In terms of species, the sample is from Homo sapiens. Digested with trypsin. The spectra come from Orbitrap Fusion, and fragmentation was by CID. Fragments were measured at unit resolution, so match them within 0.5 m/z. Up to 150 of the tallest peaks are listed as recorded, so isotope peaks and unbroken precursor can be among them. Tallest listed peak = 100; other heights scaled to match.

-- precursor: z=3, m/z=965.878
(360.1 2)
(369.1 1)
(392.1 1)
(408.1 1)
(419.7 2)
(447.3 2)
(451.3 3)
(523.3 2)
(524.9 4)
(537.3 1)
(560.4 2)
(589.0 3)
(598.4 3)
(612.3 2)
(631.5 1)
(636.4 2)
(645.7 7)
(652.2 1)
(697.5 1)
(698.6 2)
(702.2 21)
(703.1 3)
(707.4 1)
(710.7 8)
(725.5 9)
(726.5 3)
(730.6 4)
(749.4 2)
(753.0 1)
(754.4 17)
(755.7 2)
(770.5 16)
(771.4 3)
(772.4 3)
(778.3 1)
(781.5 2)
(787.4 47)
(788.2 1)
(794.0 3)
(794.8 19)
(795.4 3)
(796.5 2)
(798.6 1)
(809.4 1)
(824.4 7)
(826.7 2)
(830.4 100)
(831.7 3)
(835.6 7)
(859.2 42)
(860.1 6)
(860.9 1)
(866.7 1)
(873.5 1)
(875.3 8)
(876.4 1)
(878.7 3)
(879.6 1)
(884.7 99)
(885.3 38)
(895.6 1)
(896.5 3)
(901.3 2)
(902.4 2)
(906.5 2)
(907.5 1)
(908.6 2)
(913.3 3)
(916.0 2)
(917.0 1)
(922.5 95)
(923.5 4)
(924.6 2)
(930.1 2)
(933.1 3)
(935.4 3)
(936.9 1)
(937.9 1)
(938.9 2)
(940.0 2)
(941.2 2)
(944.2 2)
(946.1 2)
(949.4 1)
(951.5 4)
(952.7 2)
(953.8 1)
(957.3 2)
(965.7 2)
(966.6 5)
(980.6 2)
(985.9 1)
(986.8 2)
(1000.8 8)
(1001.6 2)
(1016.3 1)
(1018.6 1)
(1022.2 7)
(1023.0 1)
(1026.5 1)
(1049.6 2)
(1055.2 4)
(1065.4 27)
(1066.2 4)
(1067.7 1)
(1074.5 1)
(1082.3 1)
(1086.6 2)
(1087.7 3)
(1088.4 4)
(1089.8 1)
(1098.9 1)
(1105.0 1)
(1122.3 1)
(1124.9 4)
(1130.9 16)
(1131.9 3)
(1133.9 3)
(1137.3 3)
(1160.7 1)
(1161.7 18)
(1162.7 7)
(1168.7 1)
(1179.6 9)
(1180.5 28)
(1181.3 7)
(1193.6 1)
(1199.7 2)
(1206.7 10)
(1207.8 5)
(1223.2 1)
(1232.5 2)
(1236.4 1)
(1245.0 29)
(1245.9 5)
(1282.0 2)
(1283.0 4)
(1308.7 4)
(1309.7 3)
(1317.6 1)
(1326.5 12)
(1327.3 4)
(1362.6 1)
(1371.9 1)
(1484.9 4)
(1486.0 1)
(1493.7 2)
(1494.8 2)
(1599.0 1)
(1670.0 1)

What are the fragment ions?
524.9	b4^2
589.0	b5^2
702.2	b7^2
730.6	b8^2
794.8	b9^2
859.2	b10^2
896.5	y7
1000.8	b13^2
1065.4	b14^2
1130.9	b15^2
1179.6	y10
1180.5	b16^2
1245.0	b17^2
1308.7	y11
1309.7	y11 M+1
1326.5	b18^2

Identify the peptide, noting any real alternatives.
  (+304.21)-K(+304.21)TPIQILGQEPDAEMVEYLI [0.99]

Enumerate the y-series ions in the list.
y7, y10 and y11.